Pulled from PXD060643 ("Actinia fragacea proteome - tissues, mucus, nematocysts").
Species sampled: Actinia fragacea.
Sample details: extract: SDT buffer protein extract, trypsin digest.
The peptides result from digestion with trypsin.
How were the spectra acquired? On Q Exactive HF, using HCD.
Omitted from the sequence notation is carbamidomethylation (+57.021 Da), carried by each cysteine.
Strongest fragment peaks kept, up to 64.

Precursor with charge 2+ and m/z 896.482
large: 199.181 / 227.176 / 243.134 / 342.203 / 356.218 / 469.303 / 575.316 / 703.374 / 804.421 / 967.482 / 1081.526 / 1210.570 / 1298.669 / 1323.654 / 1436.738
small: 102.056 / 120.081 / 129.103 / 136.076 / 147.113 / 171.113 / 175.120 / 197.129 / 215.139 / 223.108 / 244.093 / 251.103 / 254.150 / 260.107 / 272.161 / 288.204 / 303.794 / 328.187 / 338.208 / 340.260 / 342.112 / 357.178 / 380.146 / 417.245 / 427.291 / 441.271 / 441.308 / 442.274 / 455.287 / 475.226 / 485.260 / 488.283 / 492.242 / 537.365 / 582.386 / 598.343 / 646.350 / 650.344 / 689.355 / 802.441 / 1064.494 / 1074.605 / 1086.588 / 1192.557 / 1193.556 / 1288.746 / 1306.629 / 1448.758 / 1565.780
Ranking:
  ILELLENYTGASAEIR (99%)
Modifications: none
Explained intensity: 76%
Bonds covered: 14 of 15
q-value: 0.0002
From protein: Protein FAM49B-like (LOC116296881, A0A6P8I001)
Location: 50-65
Measured neutral mass: 1790.949 Da
Order not shown by the fragments: none
Fragment ions:
175.120  y(1)
288.204  y(2)
417.245  y(3)
488.283  y(4)
575.316  y(5)
646.350  y(6)
703.374  y(7)
804.421  y(8)
967.482  y(9)
1081.526  y(10)
1210.570  y(11)
1323.654  y(12)
1436.738  y(13)
1565.780  y(14)
227.176  b(2)
356.218  b(3)
469.303  b(4)
582.386  b(5)
1064.494  y(10)-NH3
1192.557  y(11)-H2O
1306.629  y(12)-NH3
338.208  b(3)-H2O
199.181  a(2)
441.308  a(4)
215.139  int. LE-CO
243.134  int. LE
244.093  int. EN
357.178  int. LEN
485.260  int. ELLE
102.056  immonium E
136.076  immonium Y
1193.556  y(11)-H2O M+1